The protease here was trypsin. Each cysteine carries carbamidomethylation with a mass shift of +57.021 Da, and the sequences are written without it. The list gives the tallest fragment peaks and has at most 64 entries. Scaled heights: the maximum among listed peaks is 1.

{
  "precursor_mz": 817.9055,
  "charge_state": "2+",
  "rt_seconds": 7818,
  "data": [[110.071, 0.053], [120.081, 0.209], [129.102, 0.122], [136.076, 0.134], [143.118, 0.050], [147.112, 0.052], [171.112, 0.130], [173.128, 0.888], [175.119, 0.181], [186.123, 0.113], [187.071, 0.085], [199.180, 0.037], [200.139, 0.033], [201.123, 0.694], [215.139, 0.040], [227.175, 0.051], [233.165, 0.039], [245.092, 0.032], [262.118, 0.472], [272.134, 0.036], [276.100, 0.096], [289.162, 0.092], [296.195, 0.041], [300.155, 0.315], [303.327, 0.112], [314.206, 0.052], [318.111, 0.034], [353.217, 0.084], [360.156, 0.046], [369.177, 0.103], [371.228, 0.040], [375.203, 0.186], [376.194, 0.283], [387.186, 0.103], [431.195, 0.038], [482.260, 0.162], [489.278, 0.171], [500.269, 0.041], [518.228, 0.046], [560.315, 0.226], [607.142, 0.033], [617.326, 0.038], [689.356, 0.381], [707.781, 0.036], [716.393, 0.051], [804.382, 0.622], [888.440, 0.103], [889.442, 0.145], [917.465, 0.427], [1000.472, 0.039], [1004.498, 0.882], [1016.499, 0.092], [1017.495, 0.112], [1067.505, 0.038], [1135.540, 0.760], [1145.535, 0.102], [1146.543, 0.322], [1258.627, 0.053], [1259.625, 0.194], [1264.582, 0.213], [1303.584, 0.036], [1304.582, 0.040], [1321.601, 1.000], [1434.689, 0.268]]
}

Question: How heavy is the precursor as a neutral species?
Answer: (m/z − 1.00728) × 2 = 1633.796 Da.

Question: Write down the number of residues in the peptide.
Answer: Residue count: 15.

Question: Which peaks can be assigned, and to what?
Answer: 175.119 -> y1+, 289.162 -> y2+, 376.194 -> y3+, 489.278 -> y4+, 560.315 -> y5+, 689.356 -> y6+, 804.382 -> y7+, 917.465 -> y8+, 1004.498 -> y9+, 1135.540 -> y10+, 1264.582 -> y11+, 1321.601 -> y12+, 1434.689 -> y13+, 201.123 -> b2+, 314.206 -> b3+, 371.228 -> b4+, 500.269 -> b5+, 1146.543 -> b11+, 1259.625 -> b12+, 272.134 -> y2-NH3+, 1303.584 -> y12-H2O+, 1304.582 -> y12-NH3+, 296.195 -> b3-H2O+, 353.217 -> b4-H2O+, 482.260 -> b5-H2O+, 173.128 -> a2+, 143.118 -> int(LG-CO), 171.112 -> int(LG), 187.071 -> int(GE), 199.180 -> int(IL-CO), 227.175 -> int(IL), 300.155 -> int(LGE), 318.111 -> int(GEM), 431.195 -> int(LGEM)

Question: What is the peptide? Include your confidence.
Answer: SILGEMSLDEALSNR, confident, 99%